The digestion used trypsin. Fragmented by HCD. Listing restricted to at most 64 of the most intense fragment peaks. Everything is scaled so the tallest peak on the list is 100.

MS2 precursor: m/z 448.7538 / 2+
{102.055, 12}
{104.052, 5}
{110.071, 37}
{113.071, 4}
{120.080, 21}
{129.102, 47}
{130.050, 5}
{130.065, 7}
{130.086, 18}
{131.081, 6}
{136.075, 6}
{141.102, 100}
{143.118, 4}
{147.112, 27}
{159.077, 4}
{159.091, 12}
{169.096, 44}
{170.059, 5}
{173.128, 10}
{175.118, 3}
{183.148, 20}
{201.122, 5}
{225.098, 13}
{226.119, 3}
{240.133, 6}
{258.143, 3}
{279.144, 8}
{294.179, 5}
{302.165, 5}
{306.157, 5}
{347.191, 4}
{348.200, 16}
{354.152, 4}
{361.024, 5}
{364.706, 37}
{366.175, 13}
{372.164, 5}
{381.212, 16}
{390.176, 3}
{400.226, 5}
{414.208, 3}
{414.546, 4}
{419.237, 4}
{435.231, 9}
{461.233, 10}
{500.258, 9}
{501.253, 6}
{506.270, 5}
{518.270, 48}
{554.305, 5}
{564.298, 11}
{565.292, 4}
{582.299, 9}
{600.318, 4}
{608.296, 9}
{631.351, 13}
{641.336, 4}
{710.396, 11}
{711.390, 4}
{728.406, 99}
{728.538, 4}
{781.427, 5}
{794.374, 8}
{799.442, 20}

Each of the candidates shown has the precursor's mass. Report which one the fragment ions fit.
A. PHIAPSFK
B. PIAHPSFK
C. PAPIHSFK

Answer: C
Matched fragment ions of the b and y series: 8 for A, 7 for B and 11 for C.

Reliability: firm, 99%
Peak labels: 110.071 imm. H, 120.080 imm. F, 129.102 y1-H2O, 130.086 y1-NH3, 141.102 a2, 147.112 y1, 169.096 b2, 225.098 int(HS), 294.179 y2, 302.165 b6²⁺, 348.200 int(PIH), 354.152 int(HSF-H2O), 364.706 y6²⁺, 372.164 int(HSF), 381.212 y3, 400.226 y7²⁺, 419.237 int(APIH), 435.231 int(PIHS), 500.258 y4-H2O, 518.270 y4, 582.299 int(PIHSF), 631.351 y5, 710.396 y6-H2O, 728.406 y6, 781.427 y7-H2O, 799.442 y7